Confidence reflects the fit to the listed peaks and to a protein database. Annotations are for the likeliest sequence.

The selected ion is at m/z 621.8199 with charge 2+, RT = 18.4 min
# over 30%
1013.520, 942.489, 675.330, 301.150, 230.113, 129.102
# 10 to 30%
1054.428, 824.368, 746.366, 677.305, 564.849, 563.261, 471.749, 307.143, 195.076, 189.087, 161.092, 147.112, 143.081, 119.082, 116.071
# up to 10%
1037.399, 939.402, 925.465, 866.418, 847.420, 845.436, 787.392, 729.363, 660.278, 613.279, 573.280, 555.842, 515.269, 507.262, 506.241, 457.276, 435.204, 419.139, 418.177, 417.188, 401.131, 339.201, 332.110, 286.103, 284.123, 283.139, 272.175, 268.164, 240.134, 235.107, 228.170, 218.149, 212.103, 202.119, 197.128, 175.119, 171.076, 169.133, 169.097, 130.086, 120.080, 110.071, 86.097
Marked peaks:
  147.112 y1 +K
  675.330 y6
  746.366 y7 +A
  845.436 y8 +V
  942.489 y9 +P
  471.749 y9(2+)
  1013.520 y10 +A
  507.262 y10(2+)
  230.113 b2 +TQ
  301.150 b3 +A
  129.102 y1-H2O
  130.086 y1-NH3
  925.465 y9-NH3
  212.103 b2-H2O
  283.139 b3-H2O
  284.123 b3-NH3
  202.119 a2
  169.097 AP internal
  169.133 PV-CO internal
  197.128 PV internal
  268.164 APV internal
  339.201 APVA internal
Possible peptides:
1. TQAPVAPTESNK (prob. 0.99)
Molecular formula: C52H87N15O20; Explained intensity: 59%; Backbone bonds with an ion: 6 of 11; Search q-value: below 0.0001; Neutral mass: 1241.625 Da
Looks chimeric with: STDDFNGAQC[Carbamidomethyl]K (2+), giving b2 189.087, y2 307.143, b4 419.139, y3 435.204, y4 506.241, y5 563.261, y6 677.305, y7 824.368, y8 939.402, y9 1054.428

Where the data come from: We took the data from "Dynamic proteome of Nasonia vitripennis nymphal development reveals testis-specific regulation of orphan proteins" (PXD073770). The sample material stems from Nasonia vitripennis. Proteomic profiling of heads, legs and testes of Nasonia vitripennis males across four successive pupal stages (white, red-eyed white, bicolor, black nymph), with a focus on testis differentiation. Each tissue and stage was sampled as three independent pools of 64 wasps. Peptides were produced with trypsin as the protease. The peptides were measured on Q Exactive HF.